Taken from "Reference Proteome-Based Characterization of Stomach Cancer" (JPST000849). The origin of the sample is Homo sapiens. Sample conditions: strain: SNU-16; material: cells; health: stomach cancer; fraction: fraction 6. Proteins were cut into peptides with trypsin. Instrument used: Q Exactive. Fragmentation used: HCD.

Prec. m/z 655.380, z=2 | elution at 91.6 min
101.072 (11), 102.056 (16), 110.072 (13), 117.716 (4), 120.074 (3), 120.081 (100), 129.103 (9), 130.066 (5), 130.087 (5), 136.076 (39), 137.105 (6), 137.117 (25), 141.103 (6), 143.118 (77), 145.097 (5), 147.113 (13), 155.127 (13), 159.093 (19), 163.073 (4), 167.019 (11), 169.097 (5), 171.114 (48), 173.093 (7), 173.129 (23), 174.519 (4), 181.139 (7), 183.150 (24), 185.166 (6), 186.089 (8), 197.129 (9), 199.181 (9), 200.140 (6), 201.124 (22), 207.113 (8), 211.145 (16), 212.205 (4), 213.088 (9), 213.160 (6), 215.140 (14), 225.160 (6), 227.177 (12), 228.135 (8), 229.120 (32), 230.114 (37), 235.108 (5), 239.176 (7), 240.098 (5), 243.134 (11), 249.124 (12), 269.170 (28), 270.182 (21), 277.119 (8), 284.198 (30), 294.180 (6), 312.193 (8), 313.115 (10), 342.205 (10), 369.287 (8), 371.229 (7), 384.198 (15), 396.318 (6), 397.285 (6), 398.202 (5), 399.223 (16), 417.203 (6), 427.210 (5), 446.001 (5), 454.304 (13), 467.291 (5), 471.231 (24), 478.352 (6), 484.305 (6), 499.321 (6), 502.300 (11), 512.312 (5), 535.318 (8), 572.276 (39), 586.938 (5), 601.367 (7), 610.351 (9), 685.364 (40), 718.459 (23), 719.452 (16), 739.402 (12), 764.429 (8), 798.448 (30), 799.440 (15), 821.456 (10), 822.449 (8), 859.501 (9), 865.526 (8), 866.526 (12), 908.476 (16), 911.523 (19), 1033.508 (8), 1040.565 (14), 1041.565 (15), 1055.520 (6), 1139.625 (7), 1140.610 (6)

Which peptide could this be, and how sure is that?
GIVELLLTSDNK(+8), probability 0.99

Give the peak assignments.
143.118: a2; 171.114: b2; 685.364: y6; 572.276: y5; 798.448: y7; 269.170: y2; 137.117: y1-H2O; 471.231: y4; 270.182: b3; 911.523: y8; 399.223: b4; 102.056: imm(E); 384.198: y3; 1041.565: y9+i; 1040.565: y9; 155.127: y1; 342.205: int(IVE); 371.229: a4; 512.312: b5

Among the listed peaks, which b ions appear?
b2, b3, b4 and b5.

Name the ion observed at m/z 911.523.
m/z 911.523 is y8: the last 8 residues (LLLTSDNK), charge 1+.